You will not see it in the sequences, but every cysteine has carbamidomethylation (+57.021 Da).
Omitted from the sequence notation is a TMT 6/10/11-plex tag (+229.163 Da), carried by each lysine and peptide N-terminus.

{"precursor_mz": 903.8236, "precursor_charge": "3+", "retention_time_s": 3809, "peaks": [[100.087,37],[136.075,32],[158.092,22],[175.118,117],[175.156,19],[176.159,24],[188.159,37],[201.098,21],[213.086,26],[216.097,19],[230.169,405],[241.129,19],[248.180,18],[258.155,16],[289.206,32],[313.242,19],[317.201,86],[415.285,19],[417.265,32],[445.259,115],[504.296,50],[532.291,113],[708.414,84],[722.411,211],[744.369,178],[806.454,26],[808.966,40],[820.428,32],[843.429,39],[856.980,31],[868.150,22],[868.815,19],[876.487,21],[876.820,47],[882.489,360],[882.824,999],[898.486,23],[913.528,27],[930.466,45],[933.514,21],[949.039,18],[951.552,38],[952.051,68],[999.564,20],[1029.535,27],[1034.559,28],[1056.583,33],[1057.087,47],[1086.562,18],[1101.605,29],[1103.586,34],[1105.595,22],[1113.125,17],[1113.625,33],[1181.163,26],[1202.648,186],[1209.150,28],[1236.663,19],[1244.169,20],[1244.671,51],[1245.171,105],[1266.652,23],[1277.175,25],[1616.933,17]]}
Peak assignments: [(175.118, "y1"), (1266.652, "y11"), (317.201, "b1"), (445.259, "b2"), (532.291, "b3"), (744.369, "b5"), (843.429, "b6"), (930.466, "b7"), (1029.535, "b8"), (1086.562, "b9"), (722.411, "b10++"), (806.454, "b12++"), (856.980, "b13++"), (913.528, "b14++"), (949.039, "b15++"), (999.564, "b16++"), (1056.583, "b17++"), (1113.125, "b18++"), (158.092, "y1-NH3"), (258.155, "y2-CH4SO"), (820.428, "y7-CH4SO"), (933.514, "y8-CH4SO"), (1034.559, "y9-CH4SO"), (1105.595, "y10-CH4SO"), (1202.648, "y11-CH4SO"), (1616.933, "y13-CH4SO"), (289.206, "a1"), (417.265, "a2"), (504.296, "a3"), (882.489, "parent-CH4SO+++"), (136.075, "Imm-Y"), (230.169, "cleaved tag"), (882.824, "parent-CH4SO+++ 13C"), (1057.087, "b17++ 13C"), (1113.625, "b18++ 13C")]
What it could be:
1) SQSPDVSVGKPATIATNLYM[+15.9949]R: near certain
Modified residues: oxidation on M20
Calculated mass: 2708.4573 Da
Precursor error: -3.1 ppm
Share of listed intensity explained: 78%
Bond coverage: 17 of 20
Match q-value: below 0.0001
Neutral mass: 2708.449 Da

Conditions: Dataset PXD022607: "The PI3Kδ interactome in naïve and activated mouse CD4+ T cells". Organism(s): Mus musculus. The sample: material: CD4+ T cell blasts; extract: streptavidin affinity purification; mixed: p110δ-AviTag vs control pull-down, unstimulated vs TCR-stimulated. The protein sample was treated with trypsin for digestion. Instrument and fragmentation method: Q Exactive Plus, HCD.